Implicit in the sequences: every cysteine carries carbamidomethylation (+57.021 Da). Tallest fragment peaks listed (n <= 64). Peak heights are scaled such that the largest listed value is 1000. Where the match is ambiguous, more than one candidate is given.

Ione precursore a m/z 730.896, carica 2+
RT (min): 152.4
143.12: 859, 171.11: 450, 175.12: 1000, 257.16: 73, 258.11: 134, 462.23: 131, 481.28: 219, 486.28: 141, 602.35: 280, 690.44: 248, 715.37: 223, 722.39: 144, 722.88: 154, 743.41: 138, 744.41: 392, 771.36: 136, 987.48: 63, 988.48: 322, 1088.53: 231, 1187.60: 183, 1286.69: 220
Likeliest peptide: AGELERDFVAVVR, 99%
Mods: none | Molecular formula: C64H105N19O20 | Intensity explained: 75% | Bond coverage: 6 of 12 | Protein match: Phosphogluconate dehydratase (edd, Q88P43) | Species: Pseudomonas putida | Measured neutral mass: 1459.777 Da
Assigned peaks: 175.12 = y1 +R, 690.44 = y6, 481.28 = y8 2+ +RD, 602.35 = y10 2+ +LE, 258.11 = b3 +AGE, 771.36 = b7, 1088.53 = b10 +FVA, 1187.60 = b11 +V, 1286.69 = b12 +V, 257.16 = y2-NH3, 722.39 = precursor-NH3 2+, 143.12 = VA-CO internal, 171.11 = VA internal, 722.88 = precursor-NH3 2+ 13C

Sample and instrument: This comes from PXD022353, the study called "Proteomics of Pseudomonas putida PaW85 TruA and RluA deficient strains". The sample originates from Pseudomonas putida KT2440. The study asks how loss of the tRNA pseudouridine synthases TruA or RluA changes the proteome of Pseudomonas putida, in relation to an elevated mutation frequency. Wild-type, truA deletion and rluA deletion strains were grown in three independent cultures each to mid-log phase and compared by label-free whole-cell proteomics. Conditions of this sample: strain: PaW85 (KT2440 isogenic); material: whole cells; genotype: rluA deletion; medium: M9 glucose + casamino acids; time: mid-log phase. Protease for the digest: trypsin. The instrument used was LTQ Orbitrap XL.